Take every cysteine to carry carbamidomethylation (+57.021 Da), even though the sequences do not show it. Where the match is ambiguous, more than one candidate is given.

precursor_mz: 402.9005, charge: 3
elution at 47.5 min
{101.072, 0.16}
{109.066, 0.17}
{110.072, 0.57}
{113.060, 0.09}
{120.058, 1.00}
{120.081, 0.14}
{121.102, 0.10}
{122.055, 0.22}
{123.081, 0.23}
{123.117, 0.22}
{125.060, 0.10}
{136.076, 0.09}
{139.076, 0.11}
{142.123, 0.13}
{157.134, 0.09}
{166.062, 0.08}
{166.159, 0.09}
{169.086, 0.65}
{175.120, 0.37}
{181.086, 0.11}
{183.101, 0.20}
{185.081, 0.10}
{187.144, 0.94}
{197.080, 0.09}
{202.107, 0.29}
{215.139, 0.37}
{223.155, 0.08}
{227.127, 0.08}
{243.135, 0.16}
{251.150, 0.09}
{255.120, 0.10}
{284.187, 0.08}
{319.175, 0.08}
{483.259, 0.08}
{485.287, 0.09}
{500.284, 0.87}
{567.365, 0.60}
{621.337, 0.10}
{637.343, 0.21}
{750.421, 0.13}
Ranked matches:
1. TIEIIHPLDR (prob. 0.99)
Theoretical neutral mass: 1205.6768 Da | Matched intensity: 38% | Protein match: Uncharacterized protein (PTTT1_LOCUS2700, A0A8J9X2N5) | Protein positions: 62-71 | Taxon: Phaeodactylum tricornutum | Observed mass: 1205.680 Da | Residues the ladder does not order: T1-I2, E3-I4, P7-D9
Explained peaks: Imm-H at 110.072, y1 at 175.120, a2 at 187.144, b2 at 215.139, y5^2 at 319.175, y4-NH3 at 483.259, y4 at 500.284, y5 at 637.343, y6 at 750.421

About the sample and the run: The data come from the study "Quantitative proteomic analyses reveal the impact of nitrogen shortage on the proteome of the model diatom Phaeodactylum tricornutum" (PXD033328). Taxonomy: Phaeodactylum tricornutum. Sample conditions: strain: Pt1 CCMP2561; material: cells; time: 7 days. Peptides were produced with trypsin as the protease. Fragmentation was carried out by HCD, with Q Exactive HF as the instrument.